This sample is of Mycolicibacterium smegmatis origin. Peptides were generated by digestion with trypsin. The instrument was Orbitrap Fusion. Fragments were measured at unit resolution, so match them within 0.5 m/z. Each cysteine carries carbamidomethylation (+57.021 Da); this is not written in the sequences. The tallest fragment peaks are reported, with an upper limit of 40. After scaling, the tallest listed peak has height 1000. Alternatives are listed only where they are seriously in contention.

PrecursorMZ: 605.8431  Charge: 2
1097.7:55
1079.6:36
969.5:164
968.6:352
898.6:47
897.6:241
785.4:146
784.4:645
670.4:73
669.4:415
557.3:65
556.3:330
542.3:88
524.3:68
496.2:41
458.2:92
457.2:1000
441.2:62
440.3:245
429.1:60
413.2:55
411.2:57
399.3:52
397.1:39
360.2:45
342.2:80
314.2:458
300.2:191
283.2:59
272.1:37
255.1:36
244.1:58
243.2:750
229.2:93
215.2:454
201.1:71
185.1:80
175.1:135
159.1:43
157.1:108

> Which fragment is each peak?
175.1 -> y1, 360.2 -> y3, 457.2 -> y4, 556.3 -> y5, 669.4 -> y6, 784.4 -> y7, 897.6 -> y8, 968.6 -> y9, 1097.7 -> y10, 243.2 -> b2, 314.2 -> b3, 542.3 -> b5, 157.1 -> y1-H2O, 272.1 -> y2-NH3, 342.2 -> y3-H2O, 440.3 -> y4-NH3, 1079.6 -> y10-H2O, 524.3 -> b5-H2O, 215.2 -> a2, 399.3 -> a4, 441.2 -> y4-NH3+i, 458.2 -> y4+i, 557.3 -> y5+i, 670.4 -> y6+i, 785.4 -> y7+i, 898.6 -> y8+i, 969.5 -> y9+i

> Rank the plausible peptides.
  LEALDLVPANR (99%)

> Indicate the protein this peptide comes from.
Malonyl CoA-acyl carrier protein transacylase (fabD, A0R0B2), residues 130 to 140.

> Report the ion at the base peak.
The signal at m/z 457.2 corresponds to y4, namely the last 4 residues (PANR), charge 1+.

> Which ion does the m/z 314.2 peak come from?
The peak at m/z 314.2 is the ion b3, which here means the first 3 residues (LEA), charge 1+.